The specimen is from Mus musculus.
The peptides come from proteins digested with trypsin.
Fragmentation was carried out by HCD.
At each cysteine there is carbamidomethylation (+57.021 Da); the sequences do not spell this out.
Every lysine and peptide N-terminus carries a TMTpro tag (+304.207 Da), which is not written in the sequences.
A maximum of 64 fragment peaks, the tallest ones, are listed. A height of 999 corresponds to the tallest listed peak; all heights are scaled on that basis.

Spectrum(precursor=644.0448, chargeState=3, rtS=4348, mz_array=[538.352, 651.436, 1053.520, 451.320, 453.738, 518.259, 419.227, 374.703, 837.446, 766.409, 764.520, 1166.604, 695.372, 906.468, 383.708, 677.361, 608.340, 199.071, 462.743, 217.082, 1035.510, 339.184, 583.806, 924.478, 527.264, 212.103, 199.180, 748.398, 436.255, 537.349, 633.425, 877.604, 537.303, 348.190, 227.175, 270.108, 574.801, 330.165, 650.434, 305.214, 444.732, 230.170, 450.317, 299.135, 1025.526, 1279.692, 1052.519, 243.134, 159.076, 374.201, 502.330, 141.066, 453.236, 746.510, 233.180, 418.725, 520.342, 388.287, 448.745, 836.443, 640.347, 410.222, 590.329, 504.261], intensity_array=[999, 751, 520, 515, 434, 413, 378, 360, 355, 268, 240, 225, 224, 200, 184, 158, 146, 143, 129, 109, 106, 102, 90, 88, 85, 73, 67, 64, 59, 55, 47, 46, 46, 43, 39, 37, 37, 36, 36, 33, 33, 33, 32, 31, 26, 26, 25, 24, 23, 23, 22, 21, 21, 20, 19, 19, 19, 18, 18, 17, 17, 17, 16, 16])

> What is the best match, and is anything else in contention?
MTASAASELILSK [almost certain]

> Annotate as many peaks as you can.
538.352 is y2, 651.436 is y3, 1053.520 is b8, 451.320 is y1, 837.446 is b6, 766.409 is b5, 764.520 is y4, 1166.604 is b9, 695.372 is b4, 906.468 is b7-H2O, 677.361 is b4-H2O, 608.340 is b3, 199.071 is internal SE-H2O, 217.082 is internal SE, 1035.510 is b8-H2O, 924.478 is b7, 199.180 is internal LI-CO, 748.398 is b5-H2O, 436.255 is b1, 633.425 is y3-H2O, 877.604 is y5, 537.303 is b2, 227.175 is internal LI, 330.165 is internal SEL, 305.214 is cleaved tag, 1025.526 is a8, 1279.692 is b10, 243.134 is internal EL, 159.076 is internal AS, 141.066 is internal AS-H2O, 746.510 is y4-H2O, 520.342 is y2-H2O, 590.329 is b3-H2O

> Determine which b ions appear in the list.
b1, b2, b3, b4, b5, b6, b7, b8, b9 and b10.

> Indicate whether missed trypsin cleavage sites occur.
The peptide contains none.

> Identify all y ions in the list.
y1, y2, y3, y4 and y5.